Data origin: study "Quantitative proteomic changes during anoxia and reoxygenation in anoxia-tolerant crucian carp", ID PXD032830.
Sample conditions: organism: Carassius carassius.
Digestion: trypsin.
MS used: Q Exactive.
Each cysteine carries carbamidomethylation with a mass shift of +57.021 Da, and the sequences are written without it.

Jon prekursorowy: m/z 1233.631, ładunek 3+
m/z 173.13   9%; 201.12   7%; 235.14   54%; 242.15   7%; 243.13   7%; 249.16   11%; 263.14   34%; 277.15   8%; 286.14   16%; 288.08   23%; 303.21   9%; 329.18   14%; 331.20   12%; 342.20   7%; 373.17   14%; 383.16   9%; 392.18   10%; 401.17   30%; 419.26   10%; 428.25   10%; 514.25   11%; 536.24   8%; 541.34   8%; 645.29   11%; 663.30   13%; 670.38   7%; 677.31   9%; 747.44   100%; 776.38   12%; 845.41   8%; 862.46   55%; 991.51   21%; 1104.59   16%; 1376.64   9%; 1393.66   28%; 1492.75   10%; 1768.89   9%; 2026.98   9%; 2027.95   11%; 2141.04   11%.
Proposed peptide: VYIDDGLISLQVLEIGSDYLVCEIEN[Deamidated]GGTLGSKK
Probability correct: 0.90
Modified residues: deamidation on N26
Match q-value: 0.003
Neutral mass: 3697.871 Da
Order not fixed by the main ion series: V1-Y2, I3-G6, I8-E14, G16-D18, Y19-L20, C22-E23, G27-L30, G31-K34
What each peak is: {"int. IS-CO": 173.13, "int. IS": 201.12, "a_2": 235.14, "int. LQ": 242.15, "int. LE": 243.13, "int. YI-CO": 249.16, "b_2": 263.14, "int. YI": 277.15, "int. DGL": 286.14, "int. DDG": 288.08, "int. SLQ": 329.18, "int. VLE": 342.20, "int. IGSD": 373.17, "int. YID": 392.18, "int. IDDG": 401.17, "y_4": 419.26, "int. SLQV": 428.25, "b_6-H2O": 645.29, "b_6": 663.30, "y_8": 747.44, "b_7": 776.38, "y_9": 862.46, "y_10": 991.51, "y_11": 1104.59, "y_13-NH3": 1376.64, "y_13": 1393.66, "y_14": 1492.75, "y_16": 1768.89, "y_19": 2027.95, "y_20": 2141.04}